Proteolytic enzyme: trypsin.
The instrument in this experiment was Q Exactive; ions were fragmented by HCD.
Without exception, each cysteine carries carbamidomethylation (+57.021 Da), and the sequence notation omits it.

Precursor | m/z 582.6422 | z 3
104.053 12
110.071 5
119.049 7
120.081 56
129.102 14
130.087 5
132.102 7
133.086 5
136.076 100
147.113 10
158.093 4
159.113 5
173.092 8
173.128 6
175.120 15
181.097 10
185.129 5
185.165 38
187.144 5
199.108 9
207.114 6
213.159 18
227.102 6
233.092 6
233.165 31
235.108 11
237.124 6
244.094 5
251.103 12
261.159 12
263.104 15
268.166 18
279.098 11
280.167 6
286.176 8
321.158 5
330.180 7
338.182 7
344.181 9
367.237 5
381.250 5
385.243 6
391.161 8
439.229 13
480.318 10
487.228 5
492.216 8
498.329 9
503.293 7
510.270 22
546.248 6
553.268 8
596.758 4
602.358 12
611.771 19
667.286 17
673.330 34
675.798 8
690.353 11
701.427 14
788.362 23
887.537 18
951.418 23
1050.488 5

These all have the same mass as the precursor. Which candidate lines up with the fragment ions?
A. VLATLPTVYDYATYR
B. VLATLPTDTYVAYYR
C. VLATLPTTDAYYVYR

A, namely VLATLPTVYDYATYR. b and y ions matched: 11 for A, 6 for B and 6 for C.

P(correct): 99%
Peak identities:
| m/z | ion |
|---|---|
| 136.076 | Y immonium |
| 158.093 | y1-NH3+ |
| 173.092 | internal AT |
| 175.120 | y1+ |
| 181.097 | internal PT-H2O |
| 185.129 | internal LA |
| 185.165 | a2+ |
| 199.108 | internal PT |
| 207.114 | internal YA-CO |
| 213.159 | b2+ |
| 235.108 | internal YA |
| 251.103 | internal YD-CO |
| 268.166 | internal LAT-H2O |
| 279.098 | internal YD |
| 286.176 | internal LAT |
| 321.158 | y2-NH3+ |
| 338.182 | y2+ |
| 367.237 | b4-H2O+ |
| 385.243 | b4+ |
| 439.229 | y3+ |
| 480.318 | b5-H2O+ |
| 498.329 | b5+ |
| 510.270 | y4+ |
| 673.330 | y5+ |
| 788.362 | y6+ |
| 951.418 | y7+ |
| 1050.488 | y8+ |